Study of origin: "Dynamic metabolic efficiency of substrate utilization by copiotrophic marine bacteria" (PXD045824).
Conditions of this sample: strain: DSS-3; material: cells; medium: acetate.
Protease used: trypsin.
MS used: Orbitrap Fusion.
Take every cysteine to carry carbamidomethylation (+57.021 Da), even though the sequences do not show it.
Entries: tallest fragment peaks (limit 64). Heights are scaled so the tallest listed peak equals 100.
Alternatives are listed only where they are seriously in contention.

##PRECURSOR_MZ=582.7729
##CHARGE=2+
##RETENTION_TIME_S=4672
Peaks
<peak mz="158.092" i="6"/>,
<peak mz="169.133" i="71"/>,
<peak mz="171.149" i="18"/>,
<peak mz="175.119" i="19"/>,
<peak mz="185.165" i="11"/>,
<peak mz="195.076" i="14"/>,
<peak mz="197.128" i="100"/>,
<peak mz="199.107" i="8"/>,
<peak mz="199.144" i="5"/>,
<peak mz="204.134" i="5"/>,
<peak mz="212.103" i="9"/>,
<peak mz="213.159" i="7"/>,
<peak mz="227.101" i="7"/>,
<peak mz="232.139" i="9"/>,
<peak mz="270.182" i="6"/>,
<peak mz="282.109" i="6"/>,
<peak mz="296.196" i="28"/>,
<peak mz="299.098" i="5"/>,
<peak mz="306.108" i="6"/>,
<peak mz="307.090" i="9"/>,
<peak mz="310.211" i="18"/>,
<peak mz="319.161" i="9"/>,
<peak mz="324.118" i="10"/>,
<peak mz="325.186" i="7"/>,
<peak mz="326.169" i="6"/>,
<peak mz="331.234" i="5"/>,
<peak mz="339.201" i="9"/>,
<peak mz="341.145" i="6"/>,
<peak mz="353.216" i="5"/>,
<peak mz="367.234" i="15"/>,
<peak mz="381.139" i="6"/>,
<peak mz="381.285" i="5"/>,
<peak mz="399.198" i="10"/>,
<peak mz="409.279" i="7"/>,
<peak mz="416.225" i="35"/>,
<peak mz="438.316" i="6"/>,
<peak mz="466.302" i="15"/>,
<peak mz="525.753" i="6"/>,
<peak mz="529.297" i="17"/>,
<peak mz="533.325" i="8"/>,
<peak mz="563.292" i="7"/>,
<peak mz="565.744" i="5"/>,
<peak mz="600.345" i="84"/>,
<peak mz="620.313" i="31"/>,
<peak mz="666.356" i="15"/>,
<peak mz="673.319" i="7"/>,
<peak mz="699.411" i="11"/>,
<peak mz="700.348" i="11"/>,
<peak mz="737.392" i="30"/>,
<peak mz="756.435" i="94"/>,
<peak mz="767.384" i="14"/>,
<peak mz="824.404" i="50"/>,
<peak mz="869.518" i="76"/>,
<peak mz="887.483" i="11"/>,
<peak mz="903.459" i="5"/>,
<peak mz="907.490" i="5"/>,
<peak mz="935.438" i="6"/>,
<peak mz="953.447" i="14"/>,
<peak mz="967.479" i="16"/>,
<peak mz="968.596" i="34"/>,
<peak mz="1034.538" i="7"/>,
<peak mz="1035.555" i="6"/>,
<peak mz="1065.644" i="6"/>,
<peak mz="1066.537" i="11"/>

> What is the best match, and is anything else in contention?
NPEGFGFPGSR [almost certain]

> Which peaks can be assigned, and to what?
175.119 y(1)+ +R, 416.225 y(4)+ +PGS, 563.292 y(5)+ +F, 620.313 y(6)+ +G, 767.384 y(7)+ +F, 824.404 y(8)+ +G, 953.447 y(9)+ +E, 525.753 y(10)++ +P, 212.103 b(2)+ +NP, 341.145 b(3)+ +E, 158.092 y(1)-NH3+, 399.198 y(4)-NH3+, 935.438 y(9)-H2O+, 195.076 b(2)-NH3+, 324.118 b(3)-NH3+, 381.139 b(4)-NH3+
Probably co-isolated: VPVIGVPVQTR (2+), giving 197.128 b(2)+, 296.196 b(3)+, 409.279 b(4)+, 466.302 b(5)+, 600.345 y(5)+, 699.411 y(6)+, 756.435 y(7)+, 869.518 y(8)+, 1065.644 y(10)+